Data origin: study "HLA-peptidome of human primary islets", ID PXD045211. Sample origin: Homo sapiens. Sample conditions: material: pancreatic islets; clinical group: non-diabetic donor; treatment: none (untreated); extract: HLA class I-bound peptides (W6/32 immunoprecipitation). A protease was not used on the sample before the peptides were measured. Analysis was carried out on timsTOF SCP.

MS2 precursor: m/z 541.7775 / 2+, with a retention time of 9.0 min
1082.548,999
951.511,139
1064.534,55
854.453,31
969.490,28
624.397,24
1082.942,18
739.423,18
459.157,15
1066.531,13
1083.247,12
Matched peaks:
m/z 624.397: y5+
m/z 739.423: y6+ +D
m/z 854.453: y7+ +D
m/z 951.511: y8+ +P
m/z 459.157: b4+
m/z 1082.548: parent+
Proposed sequence: MPDDHARKI
ID confidence: 99%
Lower-ranked matches: none found
Mods: none
Chemical formula: C45H75N15O14S
Theoretical neutral mass: 1081.5339 Da
Explained intensity: 91%
Bonds covered: 4 of 8
Protein match: Tetratricopeptide repeat protein 17 (TTC17, Q96AE7)
Location: 580-588